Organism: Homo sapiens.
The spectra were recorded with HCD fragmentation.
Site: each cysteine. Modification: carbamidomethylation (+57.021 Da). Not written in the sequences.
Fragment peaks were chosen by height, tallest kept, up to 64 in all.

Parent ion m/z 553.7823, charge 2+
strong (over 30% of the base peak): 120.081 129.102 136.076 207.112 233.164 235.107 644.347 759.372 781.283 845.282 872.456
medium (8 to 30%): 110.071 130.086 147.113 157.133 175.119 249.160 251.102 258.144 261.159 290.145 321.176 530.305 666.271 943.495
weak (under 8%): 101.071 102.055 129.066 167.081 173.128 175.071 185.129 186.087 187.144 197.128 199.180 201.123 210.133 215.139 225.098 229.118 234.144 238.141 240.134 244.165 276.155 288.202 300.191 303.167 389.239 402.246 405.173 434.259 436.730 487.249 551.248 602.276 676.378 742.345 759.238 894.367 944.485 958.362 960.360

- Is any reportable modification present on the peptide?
  No modification to report.

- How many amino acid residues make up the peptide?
  9 residues in total.

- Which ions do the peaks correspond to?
  175.119 y1 +R | 288.202 y2 +L | 402.246 y3 +N | 530.305 y4 +Q | 644.347 y5 +N | 759.372 y6 +D | 872.456 y7 +L | 436.730 y7²⁺ | 943.495 y8 +A | 235.107 b2 +YA | 742.345 y6-NH3 | 207.112 a2 | 157.133 internal-AL-CO | 185.129 internal-AL | 201.123 internal-LD-CO | 229.118 internal-LD | 101.071 immonium Q | 136.076 immonium Y

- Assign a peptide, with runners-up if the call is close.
  YALDNQNLR (0.99)

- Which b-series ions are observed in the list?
  b2.

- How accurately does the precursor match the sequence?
  Calc. m/z 553.7831, error -1.4 ppm.

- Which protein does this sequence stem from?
  Insulin receptor (INSR, P06213), residues 428 to 436.